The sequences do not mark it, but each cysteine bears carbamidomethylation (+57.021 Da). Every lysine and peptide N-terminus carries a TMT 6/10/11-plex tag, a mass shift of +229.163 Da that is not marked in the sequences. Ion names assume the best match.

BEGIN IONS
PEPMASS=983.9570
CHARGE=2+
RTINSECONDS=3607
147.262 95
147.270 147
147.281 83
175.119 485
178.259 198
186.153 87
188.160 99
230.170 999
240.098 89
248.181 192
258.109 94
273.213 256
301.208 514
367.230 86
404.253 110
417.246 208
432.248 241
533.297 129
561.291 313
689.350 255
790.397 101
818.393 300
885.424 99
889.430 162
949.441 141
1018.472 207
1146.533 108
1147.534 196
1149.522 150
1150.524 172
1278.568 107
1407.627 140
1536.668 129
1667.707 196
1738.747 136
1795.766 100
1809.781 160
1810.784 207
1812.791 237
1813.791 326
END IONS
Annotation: y1 +R = 175.119, y3 +LE = 417.246, y8 = 949.441, y10 +AE = 1149.522, y11 +E = 1278.568, b1 +A = 301.208, b2 +M = 432.248, b3 +E = 561.291, b4 +Q = 689.350, b5 +E = 818.393, b6 +A = 889.430, b7 +E = 1018.472, b8 +Q = 1146.533, a1 = 273.213, a2 = 404.253, a3 = 533.297, a5 = 790.397, internal-EQ-H2O = 240.098, internal-EQ = 258.109, cleaved tag = 230.170, y10 M+1 = 1150.524
Likeliest peptide: AMEQEAEQMGSELER - 99%
PTMs: only the fixed ones; Formula: C76[13C]4H132N21[15N]O31S2; Calculated mass: 1965.8975 Da; Precursor error: +1.0 ppm; Observed mass: 1965.899 Da

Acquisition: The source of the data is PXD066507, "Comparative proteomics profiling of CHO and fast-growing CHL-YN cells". The sample under study is from Cricetulus griseus. Conditions of this sample: tmt channels: CHO-K1-IgG cells, CHL-YN-IgG cells, lung tissue (triplicates); fraction: 24. Digestion: trypsin. These are HCD spectra acquired on Orbitrap Fusion Lumos.